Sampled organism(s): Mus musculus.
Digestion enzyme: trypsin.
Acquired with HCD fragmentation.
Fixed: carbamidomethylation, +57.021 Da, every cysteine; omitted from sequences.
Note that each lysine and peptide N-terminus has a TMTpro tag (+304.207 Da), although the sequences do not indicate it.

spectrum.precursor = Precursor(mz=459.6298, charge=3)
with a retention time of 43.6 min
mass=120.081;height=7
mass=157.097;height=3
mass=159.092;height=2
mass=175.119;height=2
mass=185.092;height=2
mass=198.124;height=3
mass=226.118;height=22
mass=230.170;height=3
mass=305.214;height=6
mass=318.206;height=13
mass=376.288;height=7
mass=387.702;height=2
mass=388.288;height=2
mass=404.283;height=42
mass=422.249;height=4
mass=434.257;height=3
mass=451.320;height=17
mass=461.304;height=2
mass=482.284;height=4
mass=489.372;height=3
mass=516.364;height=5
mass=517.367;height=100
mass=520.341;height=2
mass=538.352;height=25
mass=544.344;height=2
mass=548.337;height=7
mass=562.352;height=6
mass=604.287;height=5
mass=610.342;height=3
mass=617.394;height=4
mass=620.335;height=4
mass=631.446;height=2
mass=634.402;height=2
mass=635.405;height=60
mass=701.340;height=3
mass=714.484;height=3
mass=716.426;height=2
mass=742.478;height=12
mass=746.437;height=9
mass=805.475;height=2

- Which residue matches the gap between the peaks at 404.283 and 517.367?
  The peaks are 113.084 apart, matching leucine or isoleucine (L/I) with residue mass 113.084.

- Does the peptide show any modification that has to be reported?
  None.

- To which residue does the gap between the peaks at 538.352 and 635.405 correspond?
  A gap of 97.053 fits proline (P), residue mass 97.053.

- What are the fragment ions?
  157.097 (int. PS-28), 185.092 (int. PS), 198.124 (int. PQ-28), 226.118 (int. PQ), 305.214 (intact tag), 318.206 (y3(2+)), 376.288 (a1), 404.283 (b1), 422.249 (y5-17(2+)), 451.320 (y1), 489.372 (a2), 517.367 (b2), 520.341 (y2-18), 538.352 (y2), 617.394 (y3-18), 635.405 (y3), 714.484 (a4), 742.478 (b4), 746.437 (y4-17)

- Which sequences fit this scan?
  VLPQPSK
P(correct): 0.95

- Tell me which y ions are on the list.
  y1, y2 and y3.

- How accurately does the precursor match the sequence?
  With a calculated m/z of 459.6301, the error comes to -0.6 ppm.

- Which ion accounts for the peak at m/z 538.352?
  The annotation at m/z 538.352 is y2, which stands for the last 2 residues (SK), charge 1+.